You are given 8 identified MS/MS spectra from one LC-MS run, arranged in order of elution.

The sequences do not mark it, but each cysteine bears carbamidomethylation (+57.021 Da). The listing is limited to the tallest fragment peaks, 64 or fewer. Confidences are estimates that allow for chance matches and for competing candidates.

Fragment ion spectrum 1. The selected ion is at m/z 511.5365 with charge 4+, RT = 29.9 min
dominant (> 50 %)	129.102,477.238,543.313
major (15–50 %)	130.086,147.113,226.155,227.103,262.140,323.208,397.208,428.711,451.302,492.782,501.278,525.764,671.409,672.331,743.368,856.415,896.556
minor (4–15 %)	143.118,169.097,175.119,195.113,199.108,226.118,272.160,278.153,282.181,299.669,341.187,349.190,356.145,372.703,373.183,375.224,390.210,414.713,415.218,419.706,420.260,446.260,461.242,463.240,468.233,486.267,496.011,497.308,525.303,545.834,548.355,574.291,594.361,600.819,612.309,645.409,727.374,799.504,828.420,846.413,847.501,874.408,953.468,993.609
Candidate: RESKPEEPPPPKKPALDK
How sure: near certain, 99%
Also possible: none close
Mods: none | Precursor error: +0.4 ppm
Fragment ions:
477.24 b8^2
129.10 y1-18
543.31 y5
428.71 b7^2
525.76 b9^2
147.11 y1
501.28 b4
856.42 b7
130.09 y1-17
323.21 internal-PPK
262.14 y2
226.16 internal-KP
896.56 y8
671.41 y6
227.10 internal-PE
451.30 internal-PPKK
397.21 internal-PALD
419.71 b7-18^2
574.29 b10^2
375.22 y3
594.36 y11^2
497.31 y9^2
373.18 b3
169.10 internal-PA
545.83 y10^2
272.16 y5^2
446.26 y4
993.61 y9
828.42 a7
548.36 internal-PPPKK
356.15 internal-PEE
195.11 internal-PP
199.11 internal-PE-28
727.37 b6
645.41 internal-PPPPKK
420.26 internal-PPPK
282.18 internal-PAL
525.30 y5-18
953.47 b8
468.23 b8-18^2
299.67 b5^2
799.50 y7

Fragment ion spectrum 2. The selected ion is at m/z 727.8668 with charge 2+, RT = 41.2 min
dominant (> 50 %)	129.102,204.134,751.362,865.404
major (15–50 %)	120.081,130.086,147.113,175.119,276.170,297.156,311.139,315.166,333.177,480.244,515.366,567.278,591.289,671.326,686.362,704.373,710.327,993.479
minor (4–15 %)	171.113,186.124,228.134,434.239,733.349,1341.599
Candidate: IGGSFKNPSSFEGK
How sure: near certain, 99%
Also possible: none close
Mods: none | Precursor error: -0.8 ppm
Fragment ions:
751.36 y7
129.10 y1-18
204.13 y2
865.40 y8
315.17 b4
671.33 y13^2
120.08 imm F
704.37 b7
147.11 y1
333.18 y3
686.36 b7-18
480.24 y4
276.17 internal-FK
567.28 y5
297.16 b4-18
130.09 y1-17
733.35 y7-18
186.12 y2-18
228.13 b3
171.11 b2

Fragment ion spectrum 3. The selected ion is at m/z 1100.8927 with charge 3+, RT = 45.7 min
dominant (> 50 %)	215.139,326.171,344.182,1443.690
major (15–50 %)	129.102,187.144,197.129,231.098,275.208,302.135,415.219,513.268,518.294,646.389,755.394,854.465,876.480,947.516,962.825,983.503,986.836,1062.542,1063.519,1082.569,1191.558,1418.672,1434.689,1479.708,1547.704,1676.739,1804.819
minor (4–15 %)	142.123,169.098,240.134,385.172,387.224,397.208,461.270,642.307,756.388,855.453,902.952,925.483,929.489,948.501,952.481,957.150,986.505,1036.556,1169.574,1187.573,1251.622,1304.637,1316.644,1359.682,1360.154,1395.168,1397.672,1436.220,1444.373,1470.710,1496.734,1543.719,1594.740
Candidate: ITEAPASEKEIVEVKEENIEDATEKGGEKK
How sure: very likely, 90%
Also possible: none close
Mods: none | Precursor error: -1.7 ppm
Fragment ions:
326.17 b3-18
215.14 b2
344.18 b3
302.14 internal-TEA
197.13 b2-18
947.52 y9
129.10 y1-18
187.14 a2
518.29 y5
986.84 y27^3 iso1
415.22 b4
646.39 y6
1062.54 y10
275.21 y2
876.48 y8
513.27 internal-PASEK
231.10 internal-TE
642.31 internal-PASEKE
1359.68 y24^2
986.51 y27^3
902.95 y16^2
385.17 internal-PASE
952.48 y17^2
240.13 internal-APA
397.21 b4-18
169.10 internal-AP
461.27 y4
387.22 y3-17

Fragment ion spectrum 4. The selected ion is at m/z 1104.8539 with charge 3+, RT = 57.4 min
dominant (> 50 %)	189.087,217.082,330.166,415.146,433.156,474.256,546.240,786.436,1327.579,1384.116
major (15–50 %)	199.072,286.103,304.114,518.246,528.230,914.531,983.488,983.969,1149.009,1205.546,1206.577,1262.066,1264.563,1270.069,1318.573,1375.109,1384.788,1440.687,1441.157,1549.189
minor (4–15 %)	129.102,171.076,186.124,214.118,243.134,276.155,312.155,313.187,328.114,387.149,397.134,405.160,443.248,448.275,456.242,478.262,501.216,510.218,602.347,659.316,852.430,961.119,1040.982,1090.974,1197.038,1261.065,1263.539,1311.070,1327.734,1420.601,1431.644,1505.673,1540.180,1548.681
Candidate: SESELIDELSEDFDRSECKEKPSKPTEK
How sure: very likely, 90%
Also possible: none close
Mods: only the fixed ones | Precursor error: +1.4 ppm
Fragment ions:
217.08 b2
474.26 y4
433.16 b4
415.15 b4-18
330.17 internal-SEL
786.44 y7
546.24 b5
189.09 a2
528.23 b5-18
304.11 b3
518.25 a5
286.10 b3-18
1440.69 y24^2
983.49 y16^2
914.53 y8
199.07 b2-18
129.10 y1-18
602.35 y5
456.24 y4-18
443.25 internal-SELI
312.16 internal-SEL-18
313.19 internal-KPS
405.16 a4
243.13 internal-EL
276.16 y2

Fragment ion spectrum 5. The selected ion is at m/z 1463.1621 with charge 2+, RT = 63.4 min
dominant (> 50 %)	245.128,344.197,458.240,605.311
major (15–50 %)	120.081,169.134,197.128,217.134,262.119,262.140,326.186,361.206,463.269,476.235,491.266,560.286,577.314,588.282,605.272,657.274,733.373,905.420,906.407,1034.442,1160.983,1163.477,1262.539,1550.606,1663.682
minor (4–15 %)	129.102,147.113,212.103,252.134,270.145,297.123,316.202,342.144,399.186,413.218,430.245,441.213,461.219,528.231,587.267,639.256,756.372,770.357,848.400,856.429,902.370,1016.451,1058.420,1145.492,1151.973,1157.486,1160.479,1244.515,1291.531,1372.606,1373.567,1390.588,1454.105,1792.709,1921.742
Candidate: FPVFNPATEEELCQVEEGDKEDVDK with an M+1 precursor
How sure: very likely, 85%
Also possible: none close
Mods: only the fixed ones
Fragment ions:
344.20 b3
245.13 b2
605.31 b5
458.24 internal-PVFN
217.13 a2
733.37 y6
491.27 b4
905.42 y8
169.13 internal-PV-28
197.13 internal-PV
326.19 b3-18
577.31 a5
463.27 a4
588.28 b5-17
262.12 internal-FN
476.24 y4
120.08 imm F
605.27 y5
657.27 internal-PATEEE
262.14 y2
361.21 y3
528.23 internal-PATEE
1145.49 y10-18
587.27 y5-18
399.19 internal-PATE
212.10 internal-NP
252.13 internal-PAT-18
848.40 y7
129.10 y1-18
270.15 internal-PAT
1016.45 y9-18
316.20 a3
856.43 b8-18
756.37 b7-17
147.11 y1

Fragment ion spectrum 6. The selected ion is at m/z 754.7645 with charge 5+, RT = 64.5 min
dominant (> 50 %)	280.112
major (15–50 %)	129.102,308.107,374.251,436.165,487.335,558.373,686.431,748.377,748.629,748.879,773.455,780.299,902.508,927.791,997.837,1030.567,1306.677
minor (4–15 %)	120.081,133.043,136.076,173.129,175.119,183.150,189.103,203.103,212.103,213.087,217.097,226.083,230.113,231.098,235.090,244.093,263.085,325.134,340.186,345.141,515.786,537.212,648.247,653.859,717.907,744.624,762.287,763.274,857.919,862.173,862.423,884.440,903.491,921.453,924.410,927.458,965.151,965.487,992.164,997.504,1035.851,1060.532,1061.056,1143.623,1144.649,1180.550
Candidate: CFQTENPLECQDKGEEELQKYIQESQALAKR
How sure: near certain, 99%
Also possible: none close
Mods: only the fixed ones | Precursor error: +3.7 ppm
Fragment ions:
280.11 a2
997.84 y25^3 iso1
558.37 y5
308.11 b2
436.17 b3
374.25 y3
927.79 y23^3 iso1
487.34 y4
1030.57 y9
902.51 y8
686.43 y6
780.30 b6
997.50 y25^3
175.12 y1
965.49 y24^3 iso1
231.10 internal-TE
133.04 a1
927.46 y23^3
203.10 internal-TE-28
884.44 y22^3
120.08 imm F
717.91 y12^2
653.86 y11^2
213.09 internal-TE-18
340.19 internal-PLE
345.14 internal-TEN
763.27 b6-17
226.08 internal-EN-18
136.08 imm Y
230.11 internal-QT
244.09 internal-EN
648.25 b5-18
965.15 y24^3
762.29 b6-18
212.10 internal-NP
537.21 b4
515.79 y9^2

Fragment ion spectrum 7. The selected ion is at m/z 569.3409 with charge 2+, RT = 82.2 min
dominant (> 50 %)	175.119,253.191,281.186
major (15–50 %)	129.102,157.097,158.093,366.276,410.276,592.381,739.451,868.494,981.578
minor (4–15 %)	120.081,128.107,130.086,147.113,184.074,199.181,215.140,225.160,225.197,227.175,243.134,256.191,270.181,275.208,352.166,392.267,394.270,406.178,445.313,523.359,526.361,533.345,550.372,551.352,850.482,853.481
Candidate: [Carbamyl]-ILEFFGLKK
How sure: very likely, 90%
Also possible: none close
Mods: carbamylation on the N-terminus | Precursor error: +6.9 ppm
Fragment ions:
129.10 a1
868.49 y7
981.58 y8
739.45 y6
157.10 b1
592.38 y5
275.21 y2
147.11 y1
445.31 y4
352.17 internal-FFG
120.08 imm F
270.18 b2
130.09 y1-17
850.48 y7-18

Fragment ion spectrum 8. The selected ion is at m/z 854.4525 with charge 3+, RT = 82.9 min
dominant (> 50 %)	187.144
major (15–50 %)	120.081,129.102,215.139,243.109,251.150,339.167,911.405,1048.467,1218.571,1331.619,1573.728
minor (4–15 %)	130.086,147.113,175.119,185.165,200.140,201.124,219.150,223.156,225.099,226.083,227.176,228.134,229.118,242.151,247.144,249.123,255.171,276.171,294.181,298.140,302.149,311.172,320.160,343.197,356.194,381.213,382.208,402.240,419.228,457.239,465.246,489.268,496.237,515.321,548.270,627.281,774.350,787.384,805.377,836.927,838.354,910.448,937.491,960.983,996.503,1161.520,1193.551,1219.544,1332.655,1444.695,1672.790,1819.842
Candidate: TIQNLATFVELLGLHHFMDSFK
How sure: very likely, 90%
Also possible: none close
Mods: none | Precursor error: +8.1 ppm
Fragment ions:
187.14 a2
1218.57 y10
120.08 imm F
911.41 y7
129.10 y1-18
243.11 internal-QN
251.15 internal-LH
215.14 b2
1048.47 y8
147.11 y1
381.21 y3
356.19 internal-IQN
996.50 y17^2
343.20 b3
228.13 internal-NL
249.12 internal-TF
130.09 y1-17
774.35 y6
302.15 internal-ATF-18
627.28 y5
960.98 y16^2
836.93 y14^2
247.14 internal-FV
294.18 y2
229.12 internal-VE
496.24 y4
200.14 internal-NL-28
489.27 internal-FVEL
320.16 internal-ATF
457.24 b4
201.12 internal-VE-28
223.16 internal-LH-28
219.15 internal-FV-28
419.23 internal-ATFV
242.15 internal-IQ
787.38 y13^2
227.18 internal-LL
276.17 y2-18

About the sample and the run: Sample from Homo sapiens. The sample: clinical group: histologically normal; time: fetal; material: liver; extract: basic reversed-phase peptide fractionation; method: basic reversed-phase fractionation, LTQ Orbitrap Elite; fraction: 05. The protease here was trypsin. Ions fragmented via HCD.